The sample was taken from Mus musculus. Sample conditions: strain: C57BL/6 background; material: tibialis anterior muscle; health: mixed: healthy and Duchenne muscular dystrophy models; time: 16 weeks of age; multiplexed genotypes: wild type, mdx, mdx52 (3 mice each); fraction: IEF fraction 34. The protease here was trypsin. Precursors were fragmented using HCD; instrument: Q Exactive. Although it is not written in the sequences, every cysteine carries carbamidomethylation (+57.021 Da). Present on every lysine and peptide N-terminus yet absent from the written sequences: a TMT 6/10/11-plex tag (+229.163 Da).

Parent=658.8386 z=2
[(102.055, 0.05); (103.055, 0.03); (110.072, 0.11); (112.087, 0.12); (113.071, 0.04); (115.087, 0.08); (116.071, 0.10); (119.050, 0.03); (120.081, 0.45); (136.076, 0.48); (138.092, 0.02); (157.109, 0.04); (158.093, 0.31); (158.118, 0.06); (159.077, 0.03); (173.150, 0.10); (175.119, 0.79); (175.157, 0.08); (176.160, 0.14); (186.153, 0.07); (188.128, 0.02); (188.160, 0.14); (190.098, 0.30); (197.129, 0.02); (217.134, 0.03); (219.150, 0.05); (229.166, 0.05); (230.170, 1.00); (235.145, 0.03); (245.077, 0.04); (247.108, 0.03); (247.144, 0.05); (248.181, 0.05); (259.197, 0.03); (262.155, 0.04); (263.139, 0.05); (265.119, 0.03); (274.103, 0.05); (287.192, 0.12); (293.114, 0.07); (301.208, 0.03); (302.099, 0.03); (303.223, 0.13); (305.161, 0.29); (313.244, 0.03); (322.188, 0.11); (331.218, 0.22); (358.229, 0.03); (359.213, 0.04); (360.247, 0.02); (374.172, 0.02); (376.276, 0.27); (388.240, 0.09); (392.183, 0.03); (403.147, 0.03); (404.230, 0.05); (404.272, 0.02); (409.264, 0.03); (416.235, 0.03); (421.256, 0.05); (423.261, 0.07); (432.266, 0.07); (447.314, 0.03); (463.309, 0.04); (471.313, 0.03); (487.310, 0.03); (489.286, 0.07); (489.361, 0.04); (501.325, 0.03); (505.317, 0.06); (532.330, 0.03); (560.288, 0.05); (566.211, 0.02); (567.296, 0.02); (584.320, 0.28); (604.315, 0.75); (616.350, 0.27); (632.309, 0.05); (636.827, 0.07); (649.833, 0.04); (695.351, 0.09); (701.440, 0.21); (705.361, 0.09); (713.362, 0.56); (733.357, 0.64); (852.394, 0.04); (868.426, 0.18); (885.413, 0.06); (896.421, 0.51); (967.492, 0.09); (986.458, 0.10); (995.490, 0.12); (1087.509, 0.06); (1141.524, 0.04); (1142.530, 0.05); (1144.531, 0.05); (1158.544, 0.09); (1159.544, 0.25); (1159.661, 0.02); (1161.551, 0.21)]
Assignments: y1 +R (175.119) | y2 +F (322.188) | y3 +V (421.256) | y4 +Y (584.320) | y5 +E (713.362) | y7 +GD (885.413) | y8 +T (986.458) | b1 +T (331.218) | b2 +T (432.266) | b3 +G (489.286) | b4 +D (604.315) | b5 +E (733.357) | b6 +Y (896.421) | b7 +V (995.490) | y1-18 (157.109) | y1-17 (158.093) | y2-17 (305.161) | y3-17 (404.230) | y4-17 (567.296) | y5-18 (695.351) | a1 (303.223) | a2 (404.272) | a5 (705.361) | a6 (868.426) | a7 (967.492) | precursor-18^2+ (649.833) | internal TG (159.077) | internal VF-28 (219.150) | internal YV-28 (235.145) | internal DE (245.077) | internal VF (247.144) | internal YV (263.139) | internal EY-28 (265.119) | internal TGD (274.103) | internal EY (293.114) | internal GDE (302.099) | internal EYV-18 (374.172) | internal EYV (392.183) | internal TGDE (403.147) | immonium E (102.055) | immonium R-17 (112.087) | immonium F (120.081) | immonium Y (136.076) | cleaved tag (230.170)
Best hit: TTGDEYVFR [confident, 99%]
Modified residues: only the fixed ones
Theoretical neutral mass: 1315.6611 Da
Explained intensity: 67%
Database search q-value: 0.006
Protein match: Titin (Ttn, A2ASS6)
Protein positions: 27937-27945
Residues whose order the peaks leave open: none